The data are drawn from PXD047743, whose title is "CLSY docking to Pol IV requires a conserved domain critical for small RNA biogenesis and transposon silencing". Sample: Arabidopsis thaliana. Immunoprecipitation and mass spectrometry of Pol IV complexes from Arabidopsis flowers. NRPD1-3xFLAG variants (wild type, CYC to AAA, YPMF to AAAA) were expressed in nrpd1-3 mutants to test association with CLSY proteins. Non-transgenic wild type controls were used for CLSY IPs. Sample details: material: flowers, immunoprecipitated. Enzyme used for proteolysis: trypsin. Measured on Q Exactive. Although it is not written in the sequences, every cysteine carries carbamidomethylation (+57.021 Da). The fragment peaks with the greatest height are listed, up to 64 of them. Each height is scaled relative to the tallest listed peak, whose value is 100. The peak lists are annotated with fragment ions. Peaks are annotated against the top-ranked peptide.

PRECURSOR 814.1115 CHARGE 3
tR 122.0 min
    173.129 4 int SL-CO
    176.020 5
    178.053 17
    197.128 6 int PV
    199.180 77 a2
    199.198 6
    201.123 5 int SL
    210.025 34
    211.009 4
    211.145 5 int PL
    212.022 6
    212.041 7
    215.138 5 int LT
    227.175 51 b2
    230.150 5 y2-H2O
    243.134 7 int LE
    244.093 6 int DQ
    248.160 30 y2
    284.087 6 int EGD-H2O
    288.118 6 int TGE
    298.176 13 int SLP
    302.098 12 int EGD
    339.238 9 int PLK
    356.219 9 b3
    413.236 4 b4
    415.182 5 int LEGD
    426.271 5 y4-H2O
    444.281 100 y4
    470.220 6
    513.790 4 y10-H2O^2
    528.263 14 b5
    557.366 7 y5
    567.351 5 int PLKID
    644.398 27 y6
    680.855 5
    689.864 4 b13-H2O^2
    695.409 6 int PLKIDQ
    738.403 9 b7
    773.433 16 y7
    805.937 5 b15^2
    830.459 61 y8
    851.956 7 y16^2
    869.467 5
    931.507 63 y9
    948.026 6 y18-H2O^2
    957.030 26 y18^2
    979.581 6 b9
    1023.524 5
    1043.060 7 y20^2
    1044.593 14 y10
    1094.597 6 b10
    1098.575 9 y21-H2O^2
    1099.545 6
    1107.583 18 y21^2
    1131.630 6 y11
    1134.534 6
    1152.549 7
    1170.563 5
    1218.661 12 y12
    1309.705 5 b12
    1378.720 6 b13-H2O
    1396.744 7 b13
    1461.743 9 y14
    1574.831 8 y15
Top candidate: LLEGDPLKIDQSSLTGESLPVTK
Probability: 99%
Modified residues: none
Precursor error: +0.8 ppm
Intensity explained: 86%
Cleavages seen: 18 of 22
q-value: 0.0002
From protein: ATPase 11, plasma membrane-type (AHA11, Q9LV11)
Protein's organism: Arabidopsis thaliana
Precursor neutral mass: 2439.313 Da